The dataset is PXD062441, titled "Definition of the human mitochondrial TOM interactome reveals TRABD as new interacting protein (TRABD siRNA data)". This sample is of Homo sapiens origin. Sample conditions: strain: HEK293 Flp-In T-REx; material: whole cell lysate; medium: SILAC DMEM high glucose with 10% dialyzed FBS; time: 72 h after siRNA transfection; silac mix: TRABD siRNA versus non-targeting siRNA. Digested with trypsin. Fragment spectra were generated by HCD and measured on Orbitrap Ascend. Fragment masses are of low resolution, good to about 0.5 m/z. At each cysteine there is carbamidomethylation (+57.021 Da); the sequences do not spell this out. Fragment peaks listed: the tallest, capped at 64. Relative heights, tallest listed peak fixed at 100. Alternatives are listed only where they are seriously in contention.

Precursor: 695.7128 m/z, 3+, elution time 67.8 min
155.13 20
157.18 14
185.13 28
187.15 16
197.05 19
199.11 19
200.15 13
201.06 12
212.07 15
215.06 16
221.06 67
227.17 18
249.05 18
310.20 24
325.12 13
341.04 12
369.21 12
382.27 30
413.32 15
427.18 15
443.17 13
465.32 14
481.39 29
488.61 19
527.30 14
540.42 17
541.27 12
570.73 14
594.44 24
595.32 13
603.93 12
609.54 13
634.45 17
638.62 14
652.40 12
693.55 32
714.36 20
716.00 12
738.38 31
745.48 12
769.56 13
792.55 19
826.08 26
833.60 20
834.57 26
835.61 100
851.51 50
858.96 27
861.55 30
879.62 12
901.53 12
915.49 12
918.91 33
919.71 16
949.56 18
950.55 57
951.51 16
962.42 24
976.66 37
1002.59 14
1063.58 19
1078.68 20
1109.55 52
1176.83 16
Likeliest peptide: TFYGLHQDFPSVVLVGLGK(+8.01), probability 0.99
Mods: a heavy SILAC label on K19
Molecular formula: C93[13C]6H149N21[15N]2O26
Share of listed intensity explained: 30%
Bond coverage: 12 of 18
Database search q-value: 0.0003
Protein match: Cytosol aminopeptidase (LAP3, P28838)
Organism: Homo sapiens
Residues the ladder does not order: T1-F2, Y3-D8
Peak assignments: 221.06 [a2], 1109.55 [b9], 976.66 [y10], 918.91 [y17 2+], 693.55 [y7], 382.27 [y4], 481.39 [y5], 594.44 [y6], 962.42 [b8], 155.13 [y1], 792.55 [y8], 212.07 [y2], 325.12 [y3], 879.62 [y9], 603.93 [b10 2+]